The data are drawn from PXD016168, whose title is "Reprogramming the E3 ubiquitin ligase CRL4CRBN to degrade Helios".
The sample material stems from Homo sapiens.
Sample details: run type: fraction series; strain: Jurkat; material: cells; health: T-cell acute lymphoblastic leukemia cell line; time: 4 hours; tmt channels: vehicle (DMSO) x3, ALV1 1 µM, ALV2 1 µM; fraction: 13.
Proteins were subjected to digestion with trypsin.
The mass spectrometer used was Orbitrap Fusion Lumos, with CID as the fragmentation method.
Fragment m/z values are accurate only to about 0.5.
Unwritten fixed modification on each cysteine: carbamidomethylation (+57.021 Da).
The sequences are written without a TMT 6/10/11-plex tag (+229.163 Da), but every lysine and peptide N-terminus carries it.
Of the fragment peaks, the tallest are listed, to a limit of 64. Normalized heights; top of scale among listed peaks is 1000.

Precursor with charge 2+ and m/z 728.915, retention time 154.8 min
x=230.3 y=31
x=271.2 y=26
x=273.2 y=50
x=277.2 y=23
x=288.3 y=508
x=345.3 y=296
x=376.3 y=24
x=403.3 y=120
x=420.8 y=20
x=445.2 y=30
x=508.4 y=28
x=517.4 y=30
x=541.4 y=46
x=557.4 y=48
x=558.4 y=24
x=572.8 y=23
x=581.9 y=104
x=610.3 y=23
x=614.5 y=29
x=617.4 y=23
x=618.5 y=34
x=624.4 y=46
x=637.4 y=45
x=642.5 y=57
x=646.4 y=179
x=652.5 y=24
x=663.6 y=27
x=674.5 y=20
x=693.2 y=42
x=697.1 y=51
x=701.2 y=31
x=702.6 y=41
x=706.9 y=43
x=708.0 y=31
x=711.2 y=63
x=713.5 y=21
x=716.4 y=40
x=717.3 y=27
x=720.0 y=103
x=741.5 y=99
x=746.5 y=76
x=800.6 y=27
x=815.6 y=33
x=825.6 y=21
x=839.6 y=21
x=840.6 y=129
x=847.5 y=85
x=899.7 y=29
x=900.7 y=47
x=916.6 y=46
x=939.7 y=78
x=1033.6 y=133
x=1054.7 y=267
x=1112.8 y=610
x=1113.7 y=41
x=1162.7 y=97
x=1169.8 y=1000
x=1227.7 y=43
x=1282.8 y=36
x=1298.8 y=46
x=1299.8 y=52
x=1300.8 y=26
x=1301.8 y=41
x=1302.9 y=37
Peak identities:
| m/z | ion |
|---|---|
| 288.3 | y2 |
| 403.3 | y3 |
| 617.4 | y5 |
| 716.4 | y6 |
| 815.6 | y7 |
| 916.6 | y8 |
| 508.4 | y9++ |
| 1112.8 | y10 |
| 345.3 | b1 |
| 541.4 | b3 |
| 642.5 | b4 |
| 741.5 | b5 |
| 840.6 | b6 |
| 939.7 | b7 |
| 1054.7 | b8 |
| 1169.8 | b9 |
| 1282.8 | b10 |
| 271.2 | y2-NH3 |
| 899.7 | y8-NH3 |
| 624.4 | b4-H2O |
| 614.5 | a4 |
| 713.5 | a5 |
| 720.0 | parent-H2O++ |
| 1113.7 | y10 isotope |
Possible sequences: {"DPVTVVVDDLR": "99%"}
Molecular formula: C61[13C]4H110N15[15N]O21
Calculated monoisotopic mass: 1455.8136 Da
Matched intensity: 67%
Cleavages seen: 10 of 10
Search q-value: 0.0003
Source protein: Arf-GAP with coiled-coil, ANK repeat and PH domain-containing protein 1 (ACAP1, Q15027)
Protein positions: 303-313
Species: Homo sapiens
Measured neutral mass: 1455.815 Da
Residues whose order the peaks leave open: none